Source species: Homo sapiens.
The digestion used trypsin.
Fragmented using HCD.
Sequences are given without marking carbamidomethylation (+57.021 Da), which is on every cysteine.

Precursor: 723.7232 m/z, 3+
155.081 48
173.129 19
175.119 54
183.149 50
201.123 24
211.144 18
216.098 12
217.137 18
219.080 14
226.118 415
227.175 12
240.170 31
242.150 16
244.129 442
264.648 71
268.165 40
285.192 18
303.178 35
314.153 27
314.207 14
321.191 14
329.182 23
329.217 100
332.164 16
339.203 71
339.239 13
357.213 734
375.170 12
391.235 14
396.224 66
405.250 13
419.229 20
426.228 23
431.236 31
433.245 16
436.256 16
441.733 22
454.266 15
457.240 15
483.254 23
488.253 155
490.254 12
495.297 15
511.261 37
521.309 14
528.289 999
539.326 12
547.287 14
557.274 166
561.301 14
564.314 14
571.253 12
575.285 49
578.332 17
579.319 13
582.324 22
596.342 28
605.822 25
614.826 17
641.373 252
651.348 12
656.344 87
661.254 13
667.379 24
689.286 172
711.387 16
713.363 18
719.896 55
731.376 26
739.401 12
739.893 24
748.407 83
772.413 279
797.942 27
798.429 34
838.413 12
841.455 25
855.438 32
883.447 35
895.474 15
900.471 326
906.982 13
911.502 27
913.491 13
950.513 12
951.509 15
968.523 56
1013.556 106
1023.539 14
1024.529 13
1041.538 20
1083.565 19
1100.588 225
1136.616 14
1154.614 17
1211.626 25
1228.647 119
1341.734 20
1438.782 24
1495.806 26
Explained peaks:
mz,ion
175.119,y1
303.178,y2
431.236,y3
528.289,y4
264.648,y4 2+
641.373,y5
321.191,y5 2+
772.413,y6
900.471,y7
1013.556,y8
1100.588,y9
1228.647,y10
614.826,y10 2+
1341.734,y11
1438.782,y12
719.896,y12 2+
1495.806,y13
748.407,y13 2+
797.942,y14 2+
841.455,y15 2+
906.982,y16 2+
244.129,b2
357.213,b3
488.253,b4
575.285,b5
731.376,b7
511.261,y4-NH3
883.447,y7-NH3
1083.565,y9-NH3
1211.626,y10-NH3
605.822,y10-H2O 2+
711.387,y12-NH3 2+
739.401,y13-H2O 2+
739.893,y13-NH3 2+
226.118,b2-H2O
339.203,b3-H2O
557.274,b5-H2O
656.344,b6-H2O
713.363,b7-H2O
329.217,a3
547.287,a5
155.081,int(GP)
173.129,int(SL-CO)
183.149,int(PI-CO)
201.123,int(SL)
211.144,int(PI)
216.098,int(QS)
219.080,int(MS)
227.175,int(LL)
242.150,int(IQ)
268.165,int(GPI)
314.153,int(LMS-H2O)
329.182,int(IQS)
332.164,int(LMS)
375.170,int(MSVG)
396.224,int(GPIQ)
457.240,int(QSLQ)
667.379,int(PIQSLQ)
Best match: (carb)-SLLMSVGPIQSLQMLPQQR
Match confidence: 99%
Chemical formula: C93H161N27O28S2 | Calculated mass: 2168.1446 Da | Matched intensity: 86% | Observed mass: 2168.148 Da | Residues the ladder does not order: S1-L2